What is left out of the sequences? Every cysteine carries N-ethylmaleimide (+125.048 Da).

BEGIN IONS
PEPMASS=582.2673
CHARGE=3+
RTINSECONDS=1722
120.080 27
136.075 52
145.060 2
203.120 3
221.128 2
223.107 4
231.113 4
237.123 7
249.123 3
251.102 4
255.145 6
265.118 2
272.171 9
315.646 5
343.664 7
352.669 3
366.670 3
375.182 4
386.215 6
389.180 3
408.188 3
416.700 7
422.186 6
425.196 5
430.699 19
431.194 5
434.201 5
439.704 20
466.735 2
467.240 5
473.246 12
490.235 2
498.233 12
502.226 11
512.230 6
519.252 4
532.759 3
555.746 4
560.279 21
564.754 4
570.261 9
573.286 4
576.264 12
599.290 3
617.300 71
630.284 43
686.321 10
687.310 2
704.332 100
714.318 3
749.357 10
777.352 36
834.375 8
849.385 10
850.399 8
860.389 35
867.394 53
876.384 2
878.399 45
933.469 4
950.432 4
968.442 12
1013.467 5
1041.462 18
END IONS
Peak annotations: 120.080: imm(F); 136.075: imm(Y); 145.060: internal-SG; 221.128: internal-FT-CO; 223.107: internal-YS-CO; 231.113: internal-FT-H2O; 237.123: internal-TY-CO; 249.123: internal-FT; 251.102: internal-YS; 255.145: y_2-NH3; 265.118: internal-TY; 272.171: y_2; 315.646: b_5 2+; 343.664: y_7-H2O 2+; 352.669: y_7 2+; 386.215: y_3; 389.180: b_6 2+; 425.196: y_8-H2O 2+; 430.699: b_7-H2O 2+; 431.194: b_7-NH3 2+; 434.201: y_8 2+; 439.704: b_7 2+; 473.246: y_4; 502.226: b_4; 512.230: b_8-H2O 2+; 555.746: b_9-H2O 2+; 560.279: y_5; 564.754: b_9 2+; 576.264: precursor-H2O 3+; 599.290: y_6-H2O; 617.300: y_6; 630.284: b_5; 686.321: y_7-H2O; 687.310: y_7-NH3; 704.332: y_7; 749.357: a_6; 777.352: b_6; 849.385: y_8-H2O; 860.389: b_7-H2O; 867.394: y_8; 878.399: b_7; 950.432: y_9-H2O; 968.442: y_9; 1013.467: a_8; 1041.462: b_8
Top hit: DRTEQFTYSGSSNPR - high, 99%
Modifications: none | Theoretical neutral mass: 1743.7812 Da | Error: -0.7 ppm | Share of listed intensity explained: 89% | Precursor neutral mass: 1743.780 Da

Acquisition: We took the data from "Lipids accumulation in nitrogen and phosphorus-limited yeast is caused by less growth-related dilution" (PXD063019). The study's record names Yarrowia lipolytica and Rhodotorula toruloides. The sample: strain: IFO0880; material: cells; method: label-free data-dependent acquisition, Orbitrap Fusion Lumos. Proteins were digested with trypsin. Which fragmentation method? HCD.